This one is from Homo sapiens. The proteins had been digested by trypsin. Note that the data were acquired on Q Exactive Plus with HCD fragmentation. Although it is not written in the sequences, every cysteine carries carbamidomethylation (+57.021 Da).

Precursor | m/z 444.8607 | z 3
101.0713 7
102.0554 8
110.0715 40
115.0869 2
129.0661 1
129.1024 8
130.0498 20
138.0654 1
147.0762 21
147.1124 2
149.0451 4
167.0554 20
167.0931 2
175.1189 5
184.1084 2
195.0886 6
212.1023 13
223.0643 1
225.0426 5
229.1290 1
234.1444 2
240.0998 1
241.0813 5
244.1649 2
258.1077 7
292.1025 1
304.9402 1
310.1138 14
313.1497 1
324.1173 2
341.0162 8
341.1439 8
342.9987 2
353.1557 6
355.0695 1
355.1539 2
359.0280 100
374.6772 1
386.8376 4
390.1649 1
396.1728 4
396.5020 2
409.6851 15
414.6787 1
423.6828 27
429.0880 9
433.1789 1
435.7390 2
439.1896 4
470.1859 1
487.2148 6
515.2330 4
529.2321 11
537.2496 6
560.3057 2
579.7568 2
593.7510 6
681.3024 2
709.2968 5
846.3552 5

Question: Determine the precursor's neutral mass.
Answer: 1331.560 Da [(m/z − 1.00728) × 3].

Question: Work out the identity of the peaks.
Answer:
147.0762,y1
390.1649,y3
487.2148,y4
195.0886,b2
310.1138,b3
709.2968,b6
355.1539,b6(2+)
846.3552,b7
423.6828,b7(2+)
529.2321,b9(2+)
593.7510,b10(2+)
129.0661,y1-H2O
130.0498,y1-NH3
258.1077,y2-H2O
470.1859,y4-NH3
292.1025,b3-H2O
414.6787,b7-H2O(2+)
167.0931,a2
681.3024,a6
439.1896,prec-NH3(3+)
341.1439,int(PNE)
537.2496,int(NREH)
101.0713,imm. Q
102.0554,imm. E
110.0715,imm. H

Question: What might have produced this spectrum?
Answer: HGDNREHPNEQ - 99%

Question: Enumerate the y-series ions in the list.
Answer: y1, y3 and y4.

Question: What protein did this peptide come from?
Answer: C-terminal-binding protein 2 (CTBP2, P56545), residues 435 to 445.

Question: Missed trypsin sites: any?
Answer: 1 in total, after R5.